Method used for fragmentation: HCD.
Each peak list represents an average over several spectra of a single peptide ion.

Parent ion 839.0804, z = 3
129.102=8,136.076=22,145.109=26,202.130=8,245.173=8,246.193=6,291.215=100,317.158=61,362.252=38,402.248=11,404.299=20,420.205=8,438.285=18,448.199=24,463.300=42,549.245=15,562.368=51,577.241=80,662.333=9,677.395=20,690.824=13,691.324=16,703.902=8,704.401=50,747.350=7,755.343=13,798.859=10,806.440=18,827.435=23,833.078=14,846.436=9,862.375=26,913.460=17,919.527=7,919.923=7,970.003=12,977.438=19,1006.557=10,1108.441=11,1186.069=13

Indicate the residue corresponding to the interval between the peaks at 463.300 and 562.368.
The observed gap, 99.068, agrees with the residue mass of valine (V), 99.068.

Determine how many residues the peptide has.
Length: 19 residues.

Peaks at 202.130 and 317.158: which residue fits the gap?
The gap is 115.028, which matches aspartate (D), residue mass 115.027.

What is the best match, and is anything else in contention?
(+144.10)-GDMELGDMDK(+144.10)ESLEDVTAK(+144.10) - 99%

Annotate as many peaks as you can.
145.109 is whole tag, 202.130 is b1, 291.215 is y1, 317.158 is b2, 362.252 is y2, 402.248 is int(K(+144.10)E), 420.205 is a3, 448.199 is b3, 463.300 is y3, 549.245 is a4, 562.368 is y4, 577.241 is b4, 677.395 is y5, 690.824 is b10^2+, 691.324 is b10^2+ isotope, 704.401 is y10^2+, 747.350 is b6, 755.343 is b11^2+, 798.859 is b12^2+, 806.440 is y6, 827.435 is y12^2+, 833.078 is precursor-H2O^3+, 862.375 is b7, 913.460 is y14^2+, 919.527 is y7, 919.923 is b14^2+, 970.003 is y15^2+, 977.438 is b15^2+, 1006.557 is y8, 1108.441 is b9

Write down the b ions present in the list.
b1, b2, b3, b4, b6, b7, b9, b10, b11, b12, b14 and b15.

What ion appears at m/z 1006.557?
Ion: y8. m/z: 1006.557. Corresponds to the last 8 residues (SLEDVTAK), charge 1+.

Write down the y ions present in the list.
y1, y2, y3, y4, y5, y6, y7, y8, y10, y12, y14 and y15.